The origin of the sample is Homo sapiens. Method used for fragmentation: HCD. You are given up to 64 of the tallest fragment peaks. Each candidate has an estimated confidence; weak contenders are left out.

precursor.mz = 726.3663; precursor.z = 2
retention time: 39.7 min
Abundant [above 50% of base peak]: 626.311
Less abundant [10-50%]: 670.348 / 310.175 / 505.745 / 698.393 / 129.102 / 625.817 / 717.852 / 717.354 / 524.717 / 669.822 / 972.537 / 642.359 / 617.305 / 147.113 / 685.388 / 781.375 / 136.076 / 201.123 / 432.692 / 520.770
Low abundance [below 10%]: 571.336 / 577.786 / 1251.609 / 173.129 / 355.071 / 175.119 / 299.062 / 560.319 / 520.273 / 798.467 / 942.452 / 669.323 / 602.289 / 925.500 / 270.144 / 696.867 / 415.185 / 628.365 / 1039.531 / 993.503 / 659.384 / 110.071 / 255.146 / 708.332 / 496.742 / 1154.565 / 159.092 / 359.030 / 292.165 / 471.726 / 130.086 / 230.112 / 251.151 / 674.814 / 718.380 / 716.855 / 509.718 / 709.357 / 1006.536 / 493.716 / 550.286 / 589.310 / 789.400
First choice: LSPN(+0.98)NHEVHIYK, confident, 98%
Elemental formula: C65H98N18O20
Theoretical neutral mass: 1450.7205 Da
Intensity explained: 52%
Bonds covered: 9 of 11
Source protein: Actin-related protein 2/3 complex subunit 1A (ARPC1A, Q92747)
Residues: 25-36
Species: Homo sapiens
Assignments:
| m/z | ion |
|---|---|
| 147.113 | y1+ |
| 310.175 | y2+ |
| 560.319 | y4+ |
| 659.384 | y5+ |
| 925.500 | y7+ |
| 1039.531 | y8+ |
| 520.273 | y8++ |
| 1154.565 | y9+ |
| 577.786 | y9++ |
| 1251.609 | y10+ |
| 626.311 | y10++ |
| 669.822 | y11++ |
| 201.123 | b2+ |
| 129.102 | y1-H2O+ |
| 130.086 | y1-NH3+ |
| 292.165 | y2-H2O+ |
| 642.359 | y5-NH3+ |
| 617.305 | y10-H2O++ |
| 173.129 | a2+ |
| 717.354 | p-H2O++ |
| 717.852 | p-NH3++ |
| 251.151 | internal HI |
| 110.071 | imm. H |
| 136.076 | imm. Y |
| 520.770 | y8++ M+1 |